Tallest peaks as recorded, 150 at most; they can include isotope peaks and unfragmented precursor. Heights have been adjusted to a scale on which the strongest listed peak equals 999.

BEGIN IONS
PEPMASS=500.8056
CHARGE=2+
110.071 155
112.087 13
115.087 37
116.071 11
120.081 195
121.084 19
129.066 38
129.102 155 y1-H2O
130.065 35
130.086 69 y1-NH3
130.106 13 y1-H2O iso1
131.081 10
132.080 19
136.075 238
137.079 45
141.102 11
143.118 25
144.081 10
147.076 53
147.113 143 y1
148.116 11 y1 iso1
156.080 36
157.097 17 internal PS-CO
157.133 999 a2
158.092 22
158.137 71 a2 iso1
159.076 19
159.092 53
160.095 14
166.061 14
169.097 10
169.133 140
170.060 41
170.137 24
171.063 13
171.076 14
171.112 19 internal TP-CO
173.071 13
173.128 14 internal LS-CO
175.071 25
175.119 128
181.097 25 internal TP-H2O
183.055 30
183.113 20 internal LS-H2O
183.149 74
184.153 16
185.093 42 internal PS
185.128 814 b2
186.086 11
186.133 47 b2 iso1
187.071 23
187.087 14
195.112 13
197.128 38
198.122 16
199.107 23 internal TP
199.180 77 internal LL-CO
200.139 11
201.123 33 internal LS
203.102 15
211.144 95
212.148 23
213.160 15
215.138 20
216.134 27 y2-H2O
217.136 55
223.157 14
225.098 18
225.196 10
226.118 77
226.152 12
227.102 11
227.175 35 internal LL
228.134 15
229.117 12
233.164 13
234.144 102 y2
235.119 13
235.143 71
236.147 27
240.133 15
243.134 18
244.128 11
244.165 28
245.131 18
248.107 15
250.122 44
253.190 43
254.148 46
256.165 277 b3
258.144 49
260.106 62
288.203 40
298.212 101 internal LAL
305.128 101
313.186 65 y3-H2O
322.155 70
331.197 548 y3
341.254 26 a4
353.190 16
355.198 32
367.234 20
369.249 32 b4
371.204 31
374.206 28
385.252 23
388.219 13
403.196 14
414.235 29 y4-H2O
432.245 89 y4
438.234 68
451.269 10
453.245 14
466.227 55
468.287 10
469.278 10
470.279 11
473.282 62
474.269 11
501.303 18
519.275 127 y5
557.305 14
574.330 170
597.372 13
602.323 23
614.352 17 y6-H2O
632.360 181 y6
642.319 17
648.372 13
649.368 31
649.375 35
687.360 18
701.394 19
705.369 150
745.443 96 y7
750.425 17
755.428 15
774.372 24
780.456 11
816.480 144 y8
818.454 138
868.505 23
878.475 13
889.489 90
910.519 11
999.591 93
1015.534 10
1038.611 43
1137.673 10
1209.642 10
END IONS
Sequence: ALALLSTPSK 0.99
Calculated mass: 999.5964 Da | Order not fixed by the main ion series: A1-L2

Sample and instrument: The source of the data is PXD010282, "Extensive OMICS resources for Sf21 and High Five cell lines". Species listed for the study: Spodoptera frugiperda and Trichoplusia ni. Recorded for this sample: strain: Sf21; material: cells; extract: tryptic peptides, high pH reversed-phase prefractionated; method: MaxQuant Andromeda peak list, HCD FTMS. Protein digestion was performed with trypsin. The peak lists were processed by MaxQuant, which moves fragments of known charge to their 1+ m/z.